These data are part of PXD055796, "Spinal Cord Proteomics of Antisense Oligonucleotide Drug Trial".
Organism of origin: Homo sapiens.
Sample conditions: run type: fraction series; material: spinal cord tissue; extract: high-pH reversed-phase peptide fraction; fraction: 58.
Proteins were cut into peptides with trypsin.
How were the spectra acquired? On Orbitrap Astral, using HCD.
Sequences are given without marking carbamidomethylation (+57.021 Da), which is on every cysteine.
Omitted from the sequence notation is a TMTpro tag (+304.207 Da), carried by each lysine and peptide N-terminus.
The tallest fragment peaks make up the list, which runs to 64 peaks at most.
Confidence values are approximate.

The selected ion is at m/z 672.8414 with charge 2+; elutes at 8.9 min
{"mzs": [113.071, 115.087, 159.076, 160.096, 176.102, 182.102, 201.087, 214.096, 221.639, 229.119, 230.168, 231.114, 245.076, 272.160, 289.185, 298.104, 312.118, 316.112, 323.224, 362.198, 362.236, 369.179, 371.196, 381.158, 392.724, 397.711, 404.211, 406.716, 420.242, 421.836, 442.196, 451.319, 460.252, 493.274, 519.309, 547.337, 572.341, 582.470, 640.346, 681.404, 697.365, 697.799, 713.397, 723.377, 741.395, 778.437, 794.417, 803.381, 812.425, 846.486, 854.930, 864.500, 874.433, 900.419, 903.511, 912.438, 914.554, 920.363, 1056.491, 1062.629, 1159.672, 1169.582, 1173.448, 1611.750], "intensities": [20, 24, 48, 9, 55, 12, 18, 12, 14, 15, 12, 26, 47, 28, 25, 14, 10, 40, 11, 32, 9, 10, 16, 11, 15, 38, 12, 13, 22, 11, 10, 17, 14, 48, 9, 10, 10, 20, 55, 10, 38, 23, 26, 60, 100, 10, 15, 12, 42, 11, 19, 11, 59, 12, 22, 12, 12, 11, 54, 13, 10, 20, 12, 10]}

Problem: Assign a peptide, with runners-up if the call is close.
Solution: GMFTAEDLR[+0.9840]
ID confidence: 0.90

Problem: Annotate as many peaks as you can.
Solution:
b4	741.395
b4-H2O	723.377
b3	640.346
y1	176.102
b7	1056.491
y1-NH3	159.076
b2	493.274
b5	812.425
internal-AED	316.112
y2-NH3	272.160
a4	713.397
y2	289.185
b8	1169.582
b5-H2O	794.417
internal-AED-H2O	298.104
y3	404.211
b1	362.236

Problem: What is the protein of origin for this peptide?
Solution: V-type proton ATPase subunit F (ATP6V1F, Q16864), residues 111 to 119.

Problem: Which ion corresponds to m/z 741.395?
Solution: That peak, m/z 741.395, is b4: the first 4 residues (GMFT), charge 1+.

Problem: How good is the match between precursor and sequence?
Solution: The deviation from the calculated m/z of 672.8431 is -2.5 ppm.

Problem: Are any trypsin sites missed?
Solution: Missed cleavages: none.